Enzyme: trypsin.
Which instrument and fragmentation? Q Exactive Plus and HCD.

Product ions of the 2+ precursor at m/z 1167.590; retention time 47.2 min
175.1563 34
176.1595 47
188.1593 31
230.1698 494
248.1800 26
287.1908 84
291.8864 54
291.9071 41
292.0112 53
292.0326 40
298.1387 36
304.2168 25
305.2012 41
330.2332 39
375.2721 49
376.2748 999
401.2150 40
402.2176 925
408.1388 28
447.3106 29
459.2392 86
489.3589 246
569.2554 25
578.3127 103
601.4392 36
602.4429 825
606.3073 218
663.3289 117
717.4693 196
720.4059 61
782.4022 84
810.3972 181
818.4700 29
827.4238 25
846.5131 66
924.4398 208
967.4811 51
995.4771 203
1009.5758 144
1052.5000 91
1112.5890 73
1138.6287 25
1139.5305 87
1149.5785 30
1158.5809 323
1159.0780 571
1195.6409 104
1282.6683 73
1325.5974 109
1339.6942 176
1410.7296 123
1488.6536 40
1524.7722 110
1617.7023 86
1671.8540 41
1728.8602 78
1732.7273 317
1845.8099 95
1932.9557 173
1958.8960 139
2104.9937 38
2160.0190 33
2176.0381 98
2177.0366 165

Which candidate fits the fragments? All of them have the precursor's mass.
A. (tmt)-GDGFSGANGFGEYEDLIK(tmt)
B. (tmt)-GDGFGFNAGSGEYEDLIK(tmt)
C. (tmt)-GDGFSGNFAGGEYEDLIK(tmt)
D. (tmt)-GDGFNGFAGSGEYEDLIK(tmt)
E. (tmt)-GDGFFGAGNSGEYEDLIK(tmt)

Choice B ((tmt)-GDGFGFNAGSGEYEDLIK(tmt)). The number of matched b and y ions is 21 for A, 30 for B, 21 for C, 27 for D and 25 for E.

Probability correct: 0.99
What each peak is:
cleaved tag 230.1698
b1 287.1908
y1 376.2748
b2 402.2176
internal-YED 408.1388
b3 459.2392
y2 489.3589
a4 578.3127
y3 602.4429
b4 606.3073
b5 663.3289
y4 717.4693
a6 782.4022
b6 810.3972
y13-H2O(2+) 827.4238
y5 846.5131
b7 924.4398
a8 967.4811
b8 995.4771
y6 1009.5758
b9 1052.5000
b10 1139.5305
prec-H2O(2+) 1158.5809
prec-NH3(2+) 1159.0780
y8 1195.6409
y9 1282.6683
b12 1325.5974
y10 1339.6942
y11 1410.7296
b13 1488.6536
y12 1524.7722
b14 1617.7023
y13 1671.8540
y14 1728.8602
b15 1732.7273
b16 1845.8099
y16 1932.9557
b17 1958.8960